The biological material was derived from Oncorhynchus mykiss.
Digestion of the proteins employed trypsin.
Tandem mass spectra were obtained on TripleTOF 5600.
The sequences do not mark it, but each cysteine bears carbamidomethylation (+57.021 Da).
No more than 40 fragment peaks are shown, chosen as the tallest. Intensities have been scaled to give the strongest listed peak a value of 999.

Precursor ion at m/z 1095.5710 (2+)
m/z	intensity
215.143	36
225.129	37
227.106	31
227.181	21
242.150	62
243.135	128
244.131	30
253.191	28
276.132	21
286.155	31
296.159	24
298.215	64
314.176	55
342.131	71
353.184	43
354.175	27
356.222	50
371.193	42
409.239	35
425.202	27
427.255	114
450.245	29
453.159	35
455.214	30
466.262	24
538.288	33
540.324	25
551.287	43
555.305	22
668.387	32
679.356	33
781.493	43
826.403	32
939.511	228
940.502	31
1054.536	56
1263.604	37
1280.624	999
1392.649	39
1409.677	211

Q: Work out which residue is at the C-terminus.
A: R, that is, arginine.

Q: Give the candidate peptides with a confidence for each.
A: ALLELQLEPEDLFQTFQR (prob. 0.98)

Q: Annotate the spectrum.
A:
EP internal: 227.106
LQ internal: 242.150
LE internal: 243.135
y2-NH3: 286.155
b3: 298.215
PED internal: 342.131
ELQ-H2O internal: 353.184
LLE internal: 356.222
ELQ internal: 371.193
b4-H2O: 409.239
b4: 427.255
y3: 450.245
PEDL internal: 455.214
y4: 551.287
b6: 668.387
y5: 679.356
b7: 781.493
y7: 939.511
y8: 1054.536
y10-NH3: 1263.604
y10: 1280.624
y11-NH3: 1392.649
y11: 1409.677

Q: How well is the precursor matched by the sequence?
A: We calculate m/z 1095.5757, so the error is -4.3 ppm.

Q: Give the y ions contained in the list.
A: y3, y4, y5, y7, y8, y10 and y11.

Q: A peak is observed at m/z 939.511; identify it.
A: The peak at m/z 939.511 is y7: the last 7 residues (LFQTFQR), charge 1+.

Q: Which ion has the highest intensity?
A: The peak at m/z 1280.624 is assigned to y10, which represents the last 10 residues (PEDLFQTFQR), charge 1+.